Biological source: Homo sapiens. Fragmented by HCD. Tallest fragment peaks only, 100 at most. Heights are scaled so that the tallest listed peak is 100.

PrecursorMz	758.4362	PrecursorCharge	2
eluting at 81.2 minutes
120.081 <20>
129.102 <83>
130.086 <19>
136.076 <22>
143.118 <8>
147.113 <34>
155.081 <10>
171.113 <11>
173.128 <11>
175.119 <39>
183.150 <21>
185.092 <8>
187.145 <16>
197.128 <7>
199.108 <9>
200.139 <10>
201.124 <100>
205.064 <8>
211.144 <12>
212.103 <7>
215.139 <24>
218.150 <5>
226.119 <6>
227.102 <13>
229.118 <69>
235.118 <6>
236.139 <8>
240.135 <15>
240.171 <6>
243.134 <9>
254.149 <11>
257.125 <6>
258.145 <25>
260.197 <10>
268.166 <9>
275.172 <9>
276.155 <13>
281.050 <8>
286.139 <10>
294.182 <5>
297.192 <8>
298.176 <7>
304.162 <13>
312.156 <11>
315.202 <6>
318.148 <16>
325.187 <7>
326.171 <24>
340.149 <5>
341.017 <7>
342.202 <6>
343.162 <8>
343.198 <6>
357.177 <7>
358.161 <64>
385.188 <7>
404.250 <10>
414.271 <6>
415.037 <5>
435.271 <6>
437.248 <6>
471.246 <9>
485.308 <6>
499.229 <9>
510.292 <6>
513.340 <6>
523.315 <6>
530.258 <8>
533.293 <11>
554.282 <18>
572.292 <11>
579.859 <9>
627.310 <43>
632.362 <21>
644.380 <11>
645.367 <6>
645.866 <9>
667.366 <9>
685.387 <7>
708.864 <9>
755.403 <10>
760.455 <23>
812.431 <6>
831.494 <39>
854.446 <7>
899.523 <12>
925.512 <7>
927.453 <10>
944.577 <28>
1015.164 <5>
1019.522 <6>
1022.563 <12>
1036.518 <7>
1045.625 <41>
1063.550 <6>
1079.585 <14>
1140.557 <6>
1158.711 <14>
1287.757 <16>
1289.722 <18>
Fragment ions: 147.113 -> y1 +K; 276.155 -> y2 +E; 404.250 -> y3 +K; 533.293 -> y4 +E; 632.362 -> y5 +V; 760.455 -> y6 +K; 831.494 -> y7 +A; 944.577 -> y8 +L; 1045.625 -> y9 +T; 523.315 -> y9++; 1158.711 -> y10 +L; 579.859 -> y10++; 1287.757 -> y11 +E; 644.380 -> y11++; 229.118 -> b2 +DL; 358.161 -> b3 +E; 471.246 -> b4 +L; 572.292 -> b5 +T; 129.102 -> y1-H2O; 130.086 -> y1-NH3; 258.145 -> y2-H2O; 340.149 -> b3-H2O; 554.282 -> b5-H2O; 667.366 -> b6-H2O; 201.124 -> a2; 187.145 -> int. LT-CO; 197.128 -> int. LT-H2O; 200.139 -> int. AK; 215.139 -> int. LT; 243.134 -> int. LE; 414.271 -> int. TLAK; 485.308 -> int. KVEK
Sequence: DLELTLAKVEKEK
Match confidence: 99%
Other candidates: none in contention
Monoisotopic mass: 1514.8556 Da | Precursor mass error: +1.5 ppm | Share of listed intensity explained: 53% | Measured neutral mass: 1514.858 Da | Stretches of unproven order: D1-L2